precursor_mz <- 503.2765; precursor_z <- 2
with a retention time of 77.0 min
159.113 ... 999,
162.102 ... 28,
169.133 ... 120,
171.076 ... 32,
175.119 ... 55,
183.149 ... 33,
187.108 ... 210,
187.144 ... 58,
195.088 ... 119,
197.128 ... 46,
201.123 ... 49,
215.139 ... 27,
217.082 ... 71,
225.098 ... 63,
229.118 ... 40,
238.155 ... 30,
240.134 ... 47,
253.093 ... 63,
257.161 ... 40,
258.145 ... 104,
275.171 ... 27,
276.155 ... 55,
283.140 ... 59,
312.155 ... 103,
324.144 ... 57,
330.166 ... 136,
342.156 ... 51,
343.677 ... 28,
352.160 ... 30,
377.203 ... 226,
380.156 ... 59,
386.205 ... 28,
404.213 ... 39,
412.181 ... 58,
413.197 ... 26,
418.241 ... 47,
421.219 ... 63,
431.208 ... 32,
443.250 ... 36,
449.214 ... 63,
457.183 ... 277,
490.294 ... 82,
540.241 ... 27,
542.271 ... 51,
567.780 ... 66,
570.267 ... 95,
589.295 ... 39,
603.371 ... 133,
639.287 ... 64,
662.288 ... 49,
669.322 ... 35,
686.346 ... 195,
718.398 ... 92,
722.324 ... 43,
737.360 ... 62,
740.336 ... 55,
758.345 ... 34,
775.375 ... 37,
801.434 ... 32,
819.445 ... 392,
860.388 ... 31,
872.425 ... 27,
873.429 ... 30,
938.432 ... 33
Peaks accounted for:
159.113,a2
187.108,b2
187.144,int. LT-CO
197.128,int. LT-H2O
201.123,int. VT
215.139,int. LT
217.082,int. TD
229.118,int. DL
258.145,y2-H2O
276.155,y2
312.155,int. TDL-H2O
330.166,int. TDL
377.203,y3
443.250,int. TDLL
603.371,y5
718.398,y6
801.434,y7-H2O
819.445,y7
Assignment: SVTDLLTEK
Estimated confidence: 99%
Other candidates: none
Calculated monoisotopic mass: 1004.5390 Da; Precursor error: -0.5 ppm; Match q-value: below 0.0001; From protein: 6-aminohexanoate-dimer hydrolase, putative (SPO0810, Q5LV92); Residues: 240-248
Likely co-fragmented peptide: HGFDLSTLPVDHPGQEQK, 4+, precursor 502.00. Ions: b2 195.088, y2 275.171, b3 342.156, y3 404.213, b4 457.183, b5 570.267, y5 589.295, y6 686.346, b7 758.345, y8 938.432

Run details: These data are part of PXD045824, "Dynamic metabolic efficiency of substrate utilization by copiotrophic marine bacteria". The study covers Alteromonas macleodii and Ruegeria pomeroyi DSS-3. Sample details: strain: DSS-3; material: cells; medium: glucose + acetate. Protease used: trypsin. Acquired on Orbitrap Fusion.